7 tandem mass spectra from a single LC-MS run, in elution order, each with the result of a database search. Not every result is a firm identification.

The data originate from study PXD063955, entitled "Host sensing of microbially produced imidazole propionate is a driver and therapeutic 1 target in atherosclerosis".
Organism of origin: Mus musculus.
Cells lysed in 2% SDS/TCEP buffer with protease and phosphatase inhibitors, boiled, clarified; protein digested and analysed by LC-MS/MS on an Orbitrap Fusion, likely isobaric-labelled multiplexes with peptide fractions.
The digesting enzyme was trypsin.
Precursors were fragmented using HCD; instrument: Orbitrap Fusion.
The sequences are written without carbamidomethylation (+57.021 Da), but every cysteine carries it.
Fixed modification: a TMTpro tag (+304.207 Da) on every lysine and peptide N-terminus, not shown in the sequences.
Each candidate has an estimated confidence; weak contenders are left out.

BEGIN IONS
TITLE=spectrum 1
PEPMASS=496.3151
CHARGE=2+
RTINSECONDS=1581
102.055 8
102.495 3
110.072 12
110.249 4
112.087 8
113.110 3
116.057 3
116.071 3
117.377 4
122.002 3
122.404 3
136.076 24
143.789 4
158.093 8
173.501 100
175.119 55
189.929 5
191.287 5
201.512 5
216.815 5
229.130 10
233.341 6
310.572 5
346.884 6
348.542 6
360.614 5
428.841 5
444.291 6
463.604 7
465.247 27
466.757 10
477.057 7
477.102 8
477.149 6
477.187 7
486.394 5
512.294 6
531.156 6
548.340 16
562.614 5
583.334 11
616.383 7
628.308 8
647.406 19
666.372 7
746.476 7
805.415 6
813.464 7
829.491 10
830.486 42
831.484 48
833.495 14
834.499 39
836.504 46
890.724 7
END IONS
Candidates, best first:
- AATVVAR | 70%
- another sequence or form | 30%
Peak annotations:
* 112.087 = immonium R-NH3
* 158.093 = y1-NH3
* 175.119 = y1
* 229.130 = y2-NH3
* 444.291 = y4
* 548.340 = b3
* 616.383 = y6
* 647.406 = b4
* 746.476 = b5

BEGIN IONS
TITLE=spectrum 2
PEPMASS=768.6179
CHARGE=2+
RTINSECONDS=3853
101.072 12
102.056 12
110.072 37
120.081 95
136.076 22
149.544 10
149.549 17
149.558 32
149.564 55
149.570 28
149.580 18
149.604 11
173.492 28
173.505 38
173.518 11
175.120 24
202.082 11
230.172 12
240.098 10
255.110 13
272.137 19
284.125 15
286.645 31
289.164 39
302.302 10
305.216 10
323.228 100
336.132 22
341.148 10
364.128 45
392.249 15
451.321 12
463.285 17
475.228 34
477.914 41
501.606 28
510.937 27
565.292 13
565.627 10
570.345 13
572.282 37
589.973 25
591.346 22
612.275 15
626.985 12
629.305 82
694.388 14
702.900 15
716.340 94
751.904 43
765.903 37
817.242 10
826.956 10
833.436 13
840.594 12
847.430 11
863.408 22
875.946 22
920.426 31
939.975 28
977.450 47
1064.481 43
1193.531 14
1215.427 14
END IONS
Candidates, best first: no peptide assigned

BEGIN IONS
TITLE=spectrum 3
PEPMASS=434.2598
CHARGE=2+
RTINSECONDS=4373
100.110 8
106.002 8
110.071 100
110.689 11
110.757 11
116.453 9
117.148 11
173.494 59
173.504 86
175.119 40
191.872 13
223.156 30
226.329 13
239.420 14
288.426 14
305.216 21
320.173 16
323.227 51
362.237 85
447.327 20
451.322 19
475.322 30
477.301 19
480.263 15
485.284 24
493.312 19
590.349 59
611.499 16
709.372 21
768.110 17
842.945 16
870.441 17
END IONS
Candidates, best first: unknown

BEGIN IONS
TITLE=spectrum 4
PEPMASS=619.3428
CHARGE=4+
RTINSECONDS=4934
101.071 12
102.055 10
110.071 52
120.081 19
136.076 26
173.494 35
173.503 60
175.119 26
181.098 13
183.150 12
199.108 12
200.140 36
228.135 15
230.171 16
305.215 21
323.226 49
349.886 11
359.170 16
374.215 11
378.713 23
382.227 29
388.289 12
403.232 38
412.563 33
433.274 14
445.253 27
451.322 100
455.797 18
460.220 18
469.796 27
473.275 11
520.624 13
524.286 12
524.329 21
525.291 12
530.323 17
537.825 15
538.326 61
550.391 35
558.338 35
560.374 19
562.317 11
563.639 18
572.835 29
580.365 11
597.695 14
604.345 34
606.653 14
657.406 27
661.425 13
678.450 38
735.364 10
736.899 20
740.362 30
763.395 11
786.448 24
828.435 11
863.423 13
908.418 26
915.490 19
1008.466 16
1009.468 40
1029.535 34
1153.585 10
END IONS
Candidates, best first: none found

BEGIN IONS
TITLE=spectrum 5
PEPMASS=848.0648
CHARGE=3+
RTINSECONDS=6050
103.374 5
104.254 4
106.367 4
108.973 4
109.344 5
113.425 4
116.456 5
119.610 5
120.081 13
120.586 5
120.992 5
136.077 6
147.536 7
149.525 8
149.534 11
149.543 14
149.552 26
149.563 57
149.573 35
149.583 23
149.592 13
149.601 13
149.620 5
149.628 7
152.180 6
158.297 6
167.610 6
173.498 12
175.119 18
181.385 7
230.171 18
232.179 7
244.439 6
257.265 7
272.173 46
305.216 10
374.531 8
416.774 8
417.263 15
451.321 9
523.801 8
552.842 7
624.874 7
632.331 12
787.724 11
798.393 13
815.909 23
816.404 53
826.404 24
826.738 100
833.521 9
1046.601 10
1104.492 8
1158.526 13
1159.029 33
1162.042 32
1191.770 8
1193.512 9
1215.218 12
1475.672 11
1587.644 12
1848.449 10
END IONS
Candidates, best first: no confident match

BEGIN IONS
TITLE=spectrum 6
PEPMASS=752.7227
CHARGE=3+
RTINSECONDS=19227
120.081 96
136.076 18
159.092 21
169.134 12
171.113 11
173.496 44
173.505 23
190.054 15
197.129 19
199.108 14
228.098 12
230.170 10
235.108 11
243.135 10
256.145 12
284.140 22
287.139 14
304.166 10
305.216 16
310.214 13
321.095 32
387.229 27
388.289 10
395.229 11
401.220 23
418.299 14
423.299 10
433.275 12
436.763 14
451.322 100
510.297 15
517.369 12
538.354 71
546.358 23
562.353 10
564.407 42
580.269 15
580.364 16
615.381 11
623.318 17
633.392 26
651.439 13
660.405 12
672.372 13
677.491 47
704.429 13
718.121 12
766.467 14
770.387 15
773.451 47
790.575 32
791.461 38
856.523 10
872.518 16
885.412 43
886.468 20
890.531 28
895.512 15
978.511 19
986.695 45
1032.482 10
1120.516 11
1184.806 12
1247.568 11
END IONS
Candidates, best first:
- LGSAAPAGPPARGTAEDEER | 80%
- TCGFDFSGALEDISK picked at isotope +1 | 10%
- another sequence or form | 10%
More than one peptide fits the precursor and some of the fragments.
Peak annotations for the leading candidate:
* 287.139 = y2-NH3
* 304.166 = y2
* 305.216 = cleaved tag
* 418.299 = b1
* 562.353 = b3
* 615.381 = b4-H2O
* 633.392 = b4
* 704.429 = b5
* 872.518 = b7

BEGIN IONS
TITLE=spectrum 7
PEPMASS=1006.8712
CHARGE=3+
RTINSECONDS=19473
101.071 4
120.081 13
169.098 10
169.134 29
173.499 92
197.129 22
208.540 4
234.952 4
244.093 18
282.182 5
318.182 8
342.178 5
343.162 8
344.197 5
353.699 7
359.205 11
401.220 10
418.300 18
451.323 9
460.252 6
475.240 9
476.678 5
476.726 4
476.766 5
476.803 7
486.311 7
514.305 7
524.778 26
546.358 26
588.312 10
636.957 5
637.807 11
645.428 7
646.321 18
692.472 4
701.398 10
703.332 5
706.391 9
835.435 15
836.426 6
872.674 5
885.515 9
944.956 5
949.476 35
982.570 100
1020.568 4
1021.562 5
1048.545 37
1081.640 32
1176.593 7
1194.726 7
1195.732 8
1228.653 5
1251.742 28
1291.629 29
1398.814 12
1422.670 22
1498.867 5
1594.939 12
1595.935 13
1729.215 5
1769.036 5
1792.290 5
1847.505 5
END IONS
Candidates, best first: no confident match
Seems to contain ions of: LQCENVQDMPVFGIVPAIIQTPSR (3+, m/z 1006.20): y3 359.205, y4 460.252, b2 546.358, y5 588.312, y6 701.398, b3 706.391, b4 835.435, y8 885.515, b5 949.476, y9 982.570, b6 1048.545, y10 1081.640, b7 1176.593, y11 1194.726, y12 1251.742, b8 1291.629, y13 1398.814, b9 1422.670, y15 1594.939